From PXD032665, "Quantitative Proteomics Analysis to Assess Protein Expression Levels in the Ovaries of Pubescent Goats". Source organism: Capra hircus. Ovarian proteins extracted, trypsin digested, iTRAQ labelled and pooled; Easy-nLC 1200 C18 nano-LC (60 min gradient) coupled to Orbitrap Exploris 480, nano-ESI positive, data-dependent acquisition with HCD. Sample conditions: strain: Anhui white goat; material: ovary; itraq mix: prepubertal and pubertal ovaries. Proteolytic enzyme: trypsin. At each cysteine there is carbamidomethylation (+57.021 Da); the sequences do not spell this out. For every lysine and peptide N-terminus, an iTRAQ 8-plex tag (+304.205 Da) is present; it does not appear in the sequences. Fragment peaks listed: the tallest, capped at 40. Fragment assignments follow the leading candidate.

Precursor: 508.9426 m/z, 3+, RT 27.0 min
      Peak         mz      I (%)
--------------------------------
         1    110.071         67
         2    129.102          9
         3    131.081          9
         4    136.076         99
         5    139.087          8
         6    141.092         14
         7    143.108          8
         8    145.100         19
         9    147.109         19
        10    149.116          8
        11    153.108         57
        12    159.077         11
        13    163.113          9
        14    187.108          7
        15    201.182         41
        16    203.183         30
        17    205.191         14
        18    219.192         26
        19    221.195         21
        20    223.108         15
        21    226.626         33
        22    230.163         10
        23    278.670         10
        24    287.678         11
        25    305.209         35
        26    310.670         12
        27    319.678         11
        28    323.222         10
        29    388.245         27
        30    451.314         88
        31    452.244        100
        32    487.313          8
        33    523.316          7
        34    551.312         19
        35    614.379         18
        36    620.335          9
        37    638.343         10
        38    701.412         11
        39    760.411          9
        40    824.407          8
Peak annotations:
ion	m/z
y1	451.314
y2	614.379
y3	701.412
b1	452.244
b2	551.312
b3	638.343
b5	824.407
b2-CH4SO	487.313
b3-H2O	620.335
b5-CH4SO	760.411
a2	523.316
immonium Y	136.076
whole tag	305.209
Suggested sequence: M[Oxidation]VSADSYK
Confidence in the match: high
Runners-up: none close
PTMs: oxidation on M1; Monoisotopic mass: 1523.8115 Da; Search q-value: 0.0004; Protein: 2',3'-cyclic-nucleotide 3'-phosphodiesterase (CNP, A0A452DTT0); Organism: Capra hircus